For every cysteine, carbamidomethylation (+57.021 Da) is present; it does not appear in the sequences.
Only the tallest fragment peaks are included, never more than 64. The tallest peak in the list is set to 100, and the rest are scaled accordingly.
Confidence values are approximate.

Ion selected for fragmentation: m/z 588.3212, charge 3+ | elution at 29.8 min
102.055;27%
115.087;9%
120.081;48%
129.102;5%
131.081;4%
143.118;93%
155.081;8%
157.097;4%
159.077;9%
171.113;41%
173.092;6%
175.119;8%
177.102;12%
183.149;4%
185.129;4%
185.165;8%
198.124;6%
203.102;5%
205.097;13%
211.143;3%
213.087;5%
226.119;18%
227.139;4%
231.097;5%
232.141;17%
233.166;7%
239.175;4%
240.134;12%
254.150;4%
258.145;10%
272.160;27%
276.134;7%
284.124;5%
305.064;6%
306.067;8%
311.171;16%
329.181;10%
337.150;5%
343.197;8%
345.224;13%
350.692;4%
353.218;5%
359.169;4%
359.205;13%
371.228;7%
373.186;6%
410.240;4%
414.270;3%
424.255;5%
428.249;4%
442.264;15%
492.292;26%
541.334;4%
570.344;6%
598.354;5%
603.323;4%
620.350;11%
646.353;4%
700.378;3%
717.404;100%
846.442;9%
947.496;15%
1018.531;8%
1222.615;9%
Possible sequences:
1. AVSALVGFATEPQFLGR: 99%
Mods: none
Formula: C81H127N21O23
Calculated mass: 1761.9414 Da
Intensity explained: 88%
Bonds covered: 15 of 16
Species: Homo sapiens
Observed mass: 1761.942 Da
Order not fixed by the main ion series: A1-V2
Peaks accounted for:
102.055;27% [imm E]
115.087;9% [?]
120.081;48% [imm F]
129.102;5% [int(VG-CO)]
131.081;4% [int(SA-CO)]
143.118;93% [a(2)]
155.081;8% [int(AT-H2O)]
157.097;4% [int(VG)]
159.077;9% [int(SA)]
171.113;41% [b(2)]
173.092;6% [int(AT)]
175.119;8% [y(1)]
177.102;12% [int(GF-CO)]
183.149;4% [?]
185.129;4% [int(AL)]
185.165;8% [?]
198.124;6% [int(PQ-CO)]
203.102;5% [int(TE-CO)]
205.097;13% [int(GF)]
211.143;3% [?]
213.087;5% [int(TE-H2O)]
226.119;18% [int(PQ)]
227.139;4% [?]
231.097;5% [int(TE)]
232.141;17% [y(2)]
233.166;7% [?]
239.175;4% [?]
240.134;12% [b(3)-H2O]
254.150;4% [int(SAL-H2O)]
258.145;10% [b(3)]
272.160;27% [int(SAL)]
276.134;7% [int(QF)]
284.124;5% [?]
305.064;6% [?]
306.067;8% [?]
311.171;16% [b(4)-H2O]
329.181;10% [b(4)]
337.150;5% [?]
343.197;8% [?]
345.224;13% [y(3)]
350.692;4% [y(6)-NH3 2+]
353.218;5% [?]
359.169;4% [?]
359.205;13% [y(6) 2+]
371.228;7% [int(VSAL)]
373.186;6% [int(PQF)]
410.240;4% [?]
414.270;3% [a(5)]
424.255;5% [b(5)-H2O]
428.249;4% [?]
442.264;15% [b(5)]
492.292;26% [y(4)]
541.334;4% [b(6)]
570.344;6% [?]
598.354;5% [b(7)]
603.323;4% [y(5)-NH3]
620.350;11% [y(5)]
646.353;4% [?]
700.378;3% [y(6)-NH3]
717.404;100% [y(6)]
846.442;9% [y(7)]
947.496;15% [y(8)]
1018.531;8% [y(9)]
1222.615;9% [y(11)]

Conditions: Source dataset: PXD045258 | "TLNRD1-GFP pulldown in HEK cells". The sample was sourced from Homo sapiens. Sample details: strain: HEK293T; material: cell lysate; genotype: transient expression of GFP-TLNRD1; treatment: GFP-TLNRD1 bait; medium: DMEM with 10% fetal bovine serum; extract: GFP-Trap pulldown. The enzyme used for digestion was trypsin. MS/MS on Orbitrap Fusion Lumos, fragmentation by HCD.